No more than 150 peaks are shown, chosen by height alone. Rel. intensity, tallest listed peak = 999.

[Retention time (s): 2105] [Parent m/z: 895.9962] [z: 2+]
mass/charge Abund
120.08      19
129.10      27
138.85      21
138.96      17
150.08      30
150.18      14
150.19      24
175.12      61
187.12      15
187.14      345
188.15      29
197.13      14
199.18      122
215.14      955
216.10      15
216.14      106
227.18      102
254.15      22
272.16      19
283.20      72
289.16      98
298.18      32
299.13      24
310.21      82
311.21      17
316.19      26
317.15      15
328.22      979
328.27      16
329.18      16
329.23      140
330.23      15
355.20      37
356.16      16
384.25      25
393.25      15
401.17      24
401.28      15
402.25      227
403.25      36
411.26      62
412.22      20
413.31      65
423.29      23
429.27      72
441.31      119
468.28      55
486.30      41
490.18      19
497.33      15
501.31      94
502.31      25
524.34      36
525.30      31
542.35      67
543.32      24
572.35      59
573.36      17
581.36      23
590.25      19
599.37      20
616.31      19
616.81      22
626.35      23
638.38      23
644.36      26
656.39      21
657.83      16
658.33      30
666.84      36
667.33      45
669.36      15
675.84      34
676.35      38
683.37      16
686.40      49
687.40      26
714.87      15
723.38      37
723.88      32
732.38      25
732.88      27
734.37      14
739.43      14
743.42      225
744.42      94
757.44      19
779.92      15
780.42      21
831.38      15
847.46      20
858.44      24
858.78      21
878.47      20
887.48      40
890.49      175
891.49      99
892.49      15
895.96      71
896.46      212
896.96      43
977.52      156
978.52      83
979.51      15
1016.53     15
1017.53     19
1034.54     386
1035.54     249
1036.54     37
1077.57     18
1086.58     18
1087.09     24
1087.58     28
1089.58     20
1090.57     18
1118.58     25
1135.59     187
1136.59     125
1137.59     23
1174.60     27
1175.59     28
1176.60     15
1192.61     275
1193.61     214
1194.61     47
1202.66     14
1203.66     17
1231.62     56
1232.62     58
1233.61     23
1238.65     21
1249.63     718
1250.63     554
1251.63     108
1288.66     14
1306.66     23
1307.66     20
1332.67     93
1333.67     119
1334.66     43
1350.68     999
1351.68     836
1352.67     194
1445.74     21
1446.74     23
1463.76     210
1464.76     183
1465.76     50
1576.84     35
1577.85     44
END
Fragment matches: y1 = 175.12, y2 = 289.16, y3 = 402.25, y4 = 501.31, y5 = 572.35, y6 = 686.40, y7 = 743.42, y8 = 890.49, y9 = 977.52, y10 = 1034.54, y11 = 1135.59, y12 = 1192.61, y13 = 1249.63, y14 = 1350.68, y14 2+ = 675.84, y15 = 1463.76, y15 2+ = 732.38, y16 = 1576.84, b2 = 215.14, b3 = 328.22, b4 = 441.31, b5 = 542.35, b8 = 757.44, y6-NH3 = 669.36, y10-H2O = 1016.53, y12-H2O = 1174.60, y13-H2O = 1231.62, y13-H2O 2+ = 616.31, y14-H2O = 1332.67, y14-H2O 2+ = 666.84, y14-NH3 2+ = 667.33, y15-H2O = 1445.74, y15-NH3 = 1446.74, y15-H2O 2+ = 723.38, y16-H2O 2+ = 779.92, y16-NH3 2+ = 780.42, b2-H2O = 197.13, b3-H2O = 310.21, b4-H2O = 423.29, b5-H2O = 524.34, b6-H2O = 581.36, b7-H2O = 638.38, b8-H2O = 739.43, a2 = 187.14, a4 = 413.31, precursor-NH3 2+ = 887.48, int LL-CO = 199.18, int TGG = 216.10, int LL = 227.18, int ITG-H2O = 254.15, int ITG = 272.16, int TGGT = 317.15, int ITGG = 329.18, Imm-F = 120.08, a2 13C = 188.15, b2 13C = 216.14, b3-H2O 13C = 311.21, b3 13C = 329.23, b3 13C2 = 330.23, y3 13C = 403.25, y4 13C = 502.31, y5 13C = 573.36, y13-H2O 2+ 13C = 616.81, y14 2+ 13C = 676.35, y6 13C = 687.40, y15-H2O 2+ 13C = 723.88, y15 2+ 13C = 732.88, y7 13C = 744.42, y8 13C = 891.49, y8 13C2 = 892.49, y9 13C = 978.52, y10-H2O 13C = 1017.53, y10 13C = 1035.54, y10 13C2 = 1036.54, y11 13C = 1136.59, y11 13C2 = 1137.59, y12 13C = 1193.61, y12 13C2 = 1194.61, y13-H2O 13C = 1232.62, y13 13C = 1250.63, y13 13C2 = 1251.63, y14-H2O 13C = 1333.67, y14-H2O 13C2 = 1334.66, y14 13C = 1351.68, y14 13C2 = 1352.67, y15 13C = 1464.76, y15 13C2 = 1465.76, y16 13C = 1577.85
Leading candidate: TLLITGGTGSFGNAVLNR
Confidence in the match: 0.99
Elemental formula: C78H131N23O25 | Calculated monoisotopic mass: 1789.9686 Da | Error: +5.1 ppm | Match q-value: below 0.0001 | Protein: UDP-glucose 4-epimerase (Celly_2633, F0R9V5) | Species: Cellulophaga lytica | Neutral mass: 1789.978 Da

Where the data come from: Species listed for the study: Cellulophaga lytica and Pseudosulfitobacter pseudonitzschiae. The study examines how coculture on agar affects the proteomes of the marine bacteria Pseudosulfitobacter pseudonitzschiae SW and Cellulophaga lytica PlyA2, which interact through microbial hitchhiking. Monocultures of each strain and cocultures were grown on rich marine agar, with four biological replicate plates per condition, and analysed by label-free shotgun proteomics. Proteins were proteolysed with trypsin. The mass spectrometer used was Orbitrap Exploris 480, with HCD as the fragmentation method.